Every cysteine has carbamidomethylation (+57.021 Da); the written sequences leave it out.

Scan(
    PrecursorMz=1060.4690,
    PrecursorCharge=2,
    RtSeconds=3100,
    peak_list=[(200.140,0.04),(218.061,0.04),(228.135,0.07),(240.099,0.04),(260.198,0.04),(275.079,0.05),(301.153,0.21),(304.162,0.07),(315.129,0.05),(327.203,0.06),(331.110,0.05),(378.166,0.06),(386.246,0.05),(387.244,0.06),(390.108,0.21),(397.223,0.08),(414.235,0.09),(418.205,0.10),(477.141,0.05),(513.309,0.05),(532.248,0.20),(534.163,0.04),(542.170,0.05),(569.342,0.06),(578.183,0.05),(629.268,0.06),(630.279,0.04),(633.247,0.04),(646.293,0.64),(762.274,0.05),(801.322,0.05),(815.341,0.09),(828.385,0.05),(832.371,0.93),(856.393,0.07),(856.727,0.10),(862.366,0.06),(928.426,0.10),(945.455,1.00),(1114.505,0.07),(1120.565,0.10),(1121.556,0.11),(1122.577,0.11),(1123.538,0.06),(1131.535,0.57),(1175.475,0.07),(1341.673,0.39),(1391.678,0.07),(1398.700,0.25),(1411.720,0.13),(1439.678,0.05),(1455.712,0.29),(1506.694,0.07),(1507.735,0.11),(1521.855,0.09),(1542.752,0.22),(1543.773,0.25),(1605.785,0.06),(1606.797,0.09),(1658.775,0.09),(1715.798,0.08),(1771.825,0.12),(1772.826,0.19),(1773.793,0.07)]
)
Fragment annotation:
304.162	y2 +ER
418.205	y3 +N
532.248	y4 +N
646.293	y5 +N
832.371	y6 +W
945.455	y7 +L
1131.535	y8 +W
1341.673	y10 +PL
1398.700	y11 +G
1455.712	y12 +G
1542.752	y13 +S
1771.825	y16 +GGD
578.183	b6
1175.475	b12
629.268	y5-NH3
815.341	y6-NH3
928.426	y7-NH3
1114.505	y8-NH3
331.110	b3-H2O
218.061	internal-CG
275.079	internal-CGG
390.108	internal-CGGD
397.223	internal-PLW
1772.826	y16 isotope
Top hit: STCGGDSGGPLWLWNNNER
Conf.: 0.99
Modifications: only the fixed ones; Elemental formula: C89H130N28O31S; Precursor error: +2.7 ppm; Share of listed intensity explained: 66%; Backbone bonds with an ion: 12 of 18; Observed mass: 2118.923 Da; Order taken from the database: S1-C3, G4-D6, P10-L11, E18-R19

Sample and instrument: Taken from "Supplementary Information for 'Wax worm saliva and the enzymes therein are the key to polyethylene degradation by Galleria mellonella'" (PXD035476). The sample comes from Galleria mellonella. Saliva diluted in Tris-Cl/NaCl/DTT/glycerol buffer; tryptic peptides separated on Easy-nLC 1000 with PepMap C18 (15 cm), 60 min gradient; Q Exactive HF, data-dependent top-15 HCD, positive mode; Sequest/Proteome Discoverer search. Experimental condition: material: saliva; time: larva; medium: beeswax. Protease used: trypsin. The experiment used Q Exactive HF as its mass spectrometer.